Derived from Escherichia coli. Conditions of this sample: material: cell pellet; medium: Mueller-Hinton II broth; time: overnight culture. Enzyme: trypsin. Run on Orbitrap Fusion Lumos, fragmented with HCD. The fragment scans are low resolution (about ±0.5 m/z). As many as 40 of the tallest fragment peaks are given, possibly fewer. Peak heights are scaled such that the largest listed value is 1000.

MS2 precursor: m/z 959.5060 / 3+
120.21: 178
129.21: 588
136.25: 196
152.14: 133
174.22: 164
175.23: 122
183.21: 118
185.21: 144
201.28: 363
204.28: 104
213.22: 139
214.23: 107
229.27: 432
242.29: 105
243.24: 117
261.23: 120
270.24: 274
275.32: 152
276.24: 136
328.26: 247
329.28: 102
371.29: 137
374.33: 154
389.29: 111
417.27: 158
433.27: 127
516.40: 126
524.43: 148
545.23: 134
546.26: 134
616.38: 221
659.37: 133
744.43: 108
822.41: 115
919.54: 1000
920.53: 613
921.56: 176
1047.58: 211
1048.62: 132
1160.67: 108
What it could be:
1. DLVVDM(ox)THFIESLEAIKPYIIGNSR [very likely, 90%]
Mods: oxidation on M6
Theoretical neutral mass: 2875.4790 Da
Mass error: +6.0 ppm
Protein: Fumarate reductase iron-sulfur subunit (frdB, P0AC49)
Residues: 102-126
Species: Escherichia coli
Neutral mass: 2875.496 Da
Explained peaks: 120.21 is imm(F); 201.28 is a2; 229.27 is b2; 328.26 is b3; 433.27 is y4; 616.38 is y11 2+; 659.37 is y6; 822.41 is y7; 919.54 is y8; 920.53 is y8 M+1; 1047.58 is y9; 1048.62 is y9 M+1; 1160.67 is y10